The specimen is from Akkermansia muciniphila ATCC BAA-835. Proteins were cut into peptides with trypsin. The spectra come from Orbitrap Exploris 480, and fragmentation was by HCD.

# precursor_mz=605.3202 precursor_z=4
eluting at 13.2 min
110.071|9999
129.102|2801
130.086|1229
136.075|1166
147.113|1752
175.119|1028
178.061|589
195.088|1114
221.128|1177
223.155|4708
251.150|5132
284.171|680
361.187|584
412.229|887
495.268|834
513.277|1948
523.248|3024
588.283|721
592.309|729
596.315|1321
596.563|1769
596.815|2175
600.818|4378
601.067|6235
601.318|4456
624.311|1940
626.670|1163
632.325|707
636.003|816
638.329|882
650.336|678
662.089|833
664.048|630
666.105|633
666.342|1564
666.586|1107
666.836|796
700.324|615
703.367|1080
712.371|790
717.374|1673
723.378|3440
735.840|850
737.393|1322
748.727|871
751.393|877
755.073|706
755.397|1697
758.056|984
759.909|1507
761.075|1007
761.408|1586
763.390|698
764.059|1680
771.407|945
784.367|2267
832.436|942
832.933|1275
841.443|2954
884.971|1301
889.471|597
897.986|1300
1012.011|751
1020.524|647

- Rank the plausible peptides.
  HLGTSQIYLKREDLNHTGAHK
Est. probability: 99%
Could also be: -

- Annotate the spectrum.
  y(1): 147.113
y(2): 284.171
y(4): 412.229
y(5): 513.277
y(6): 650.336
y(12)++: 703.367
y(13)++: 759.909
y(14)++: 841.443
y(15)++: 897.986
y(19)+++: 723.378
y(20)+++: 761.075
b(2): 251.150
b(6): 624.311
b(7): 737.393
b(13)++: 771.407
b(15)++: 884.971
b(16)+++: 636.003
b(19)+++: 712.371
b(20)+++: 758.056
y(1)-H2O: 129.102
y(1)-NH3: 130.086
y(5)-H2O: 495.268
y(6)-H2O: 632.325
y(13)-NH3++: 751.393
y(14)-H2O++: 832.436
y(14)-NH3++: 832.933
y(15)-NH3++: 889.471
a(2): 223.155
a(6): 596.315
p-H2O++++: 600.818
p-NH3++++: 601.067
imm H: 110.071
imm Y: 136.075
p-NH3++++ isotope: 601.318
y(20)+++ isotope: 761.408

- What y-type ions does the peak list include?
  y1, y2, y4, y5, y6, y12, y13, y14, y15, y19 and y20.

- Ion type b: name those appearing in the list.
  b2, b6, b7, b13, b15, b16, b19 and b20.